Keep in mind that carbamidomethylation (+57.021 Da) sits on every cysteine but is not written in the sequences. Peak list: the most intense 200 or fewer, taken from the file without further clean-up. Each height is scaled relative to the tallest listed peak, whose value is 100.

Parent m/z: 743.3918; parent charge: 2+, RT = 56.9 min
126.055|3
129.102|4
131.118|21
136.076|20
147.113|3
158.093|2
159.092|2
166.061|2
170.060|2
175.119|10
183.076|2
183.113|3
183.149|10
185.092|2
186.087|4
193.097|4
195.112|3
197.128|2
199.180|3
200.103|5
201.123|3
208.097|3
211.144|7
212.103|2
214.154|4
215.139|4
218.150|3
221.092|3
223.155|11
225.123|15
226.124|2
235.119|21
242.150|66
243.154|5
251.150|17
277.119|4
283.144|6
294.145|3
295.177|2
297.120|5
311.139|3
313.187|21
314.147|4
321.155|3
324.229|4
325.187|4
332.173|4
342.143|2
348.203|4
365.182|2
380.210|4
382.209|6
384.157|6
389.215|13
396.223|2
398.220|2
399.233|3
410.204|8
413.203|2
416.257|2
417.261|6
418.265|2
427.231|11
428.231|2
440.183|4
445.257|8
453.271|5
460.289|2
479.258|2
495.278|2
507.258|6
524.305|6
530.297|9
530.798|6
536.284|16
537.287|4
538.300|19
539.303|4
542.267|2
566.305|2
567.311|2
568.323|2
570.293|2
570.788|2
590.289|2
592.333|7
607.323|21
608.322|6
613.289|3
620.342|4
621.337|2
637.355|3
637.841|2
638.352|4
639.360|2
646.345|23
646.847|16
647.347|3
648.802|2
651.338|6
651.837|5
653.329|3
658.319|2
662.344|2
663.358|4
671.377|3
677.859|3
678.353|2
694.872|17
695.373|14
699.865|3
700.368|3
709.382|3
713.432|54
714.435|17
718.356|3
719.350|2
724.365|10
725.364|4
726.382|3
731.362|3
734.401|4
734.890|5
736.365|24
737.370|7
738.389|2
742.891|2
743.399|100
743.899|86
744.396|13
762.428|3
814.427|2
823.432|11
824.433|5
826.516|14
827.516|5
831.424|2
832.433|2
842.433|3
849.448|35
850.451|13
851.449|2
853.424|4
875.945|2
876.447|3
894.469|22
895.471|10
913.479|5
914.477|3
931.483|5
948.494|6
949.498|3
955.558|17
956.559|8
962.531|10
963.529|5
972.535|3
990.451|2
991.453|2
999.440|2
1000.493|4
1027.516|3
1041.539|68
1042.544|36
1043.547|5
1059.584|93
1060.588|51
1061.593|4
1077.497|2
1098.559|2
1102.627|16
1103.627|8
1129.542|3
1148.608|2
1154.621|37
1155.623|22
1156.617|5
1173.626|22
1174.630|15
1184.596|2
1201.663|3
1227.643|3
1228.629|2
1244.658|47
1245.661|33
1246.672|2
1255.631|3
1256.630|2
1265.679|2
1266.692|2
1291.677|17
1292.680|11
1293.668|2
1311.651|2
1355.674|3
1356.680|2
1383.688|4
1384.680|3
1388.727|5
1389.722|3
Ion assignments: y1 175.119, y4 538.300, y5 653.329, y6 724.365, y7 823.432, y8 894.469, y9 1041.539, y10 1154.621, y11 1291.677, y11++ 646.345, y12 1388.727, y12++ 694.872, b2 195.112, b3 332.173, b4 445.257, b5 592.333, b6 663.358, b7 762.428, b9 948.494, b11 1148.608, y1-NH3 158.093, y2-NH3 321.155, y8-H2O 876.447, a4 417.261, p-H2O++ 734.401, p-NH3++ 734.890, p++ 743.399, internal AVA 242.150, internal PHL 348.203, internal HLF 398.220, internal PHLFA 566.305, immonium Y 136.076, internal AVA isotope 243.154, a4 isotope 418.265, y4 isotope 539.303, y11++ isotope 646.847, y11++ 2nd isotope 647.347, y12++ isotope 695.373, y6 isotope 725.364, p++ isotope 743.899, p++ 2nd isotope 744.396, y7 isotope 824.433, y8 isotope 895.471, b9 isotope 949.498, y9 isotope 1042.544, y9 2nd isotope 1043.547, y10 isotope 1155.623, y10 2nd isotope 1156.617, y11 isotope 1292.680, y12 isotope 1389.722
Candidate peptides: {"PPHLFAVADTVYR": "fairly high, 90%"}
Modifications: none
Elemental formula: C70H104N18O18
Error: -5.8 ppm
Matched intensity: 42%
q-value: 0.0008
Source protein: Unconventional myosin-Ic (MYO1C, O00159)
Location: 113-125
Organism: Homo sapiens
Neutral mass: 1484.769 Da
Residues the ladder does not order: T10-V11

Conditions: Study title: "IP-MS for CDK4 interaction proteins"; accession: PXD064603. This sample is of Homo sapiens origin. Conditions of this sample: strain: HEK-293T; material: cells; genotype: Flag empty vector; treatment: anti-Flag immunoprecipitation; time: 48 h after transfection; extract: Flag M2-agarose pull-down, SDS-PAGE. Digest: trypsin. Tandem mass spectra were obtained on Orbitrap Fusion Lumos by means of HCD fragmentation.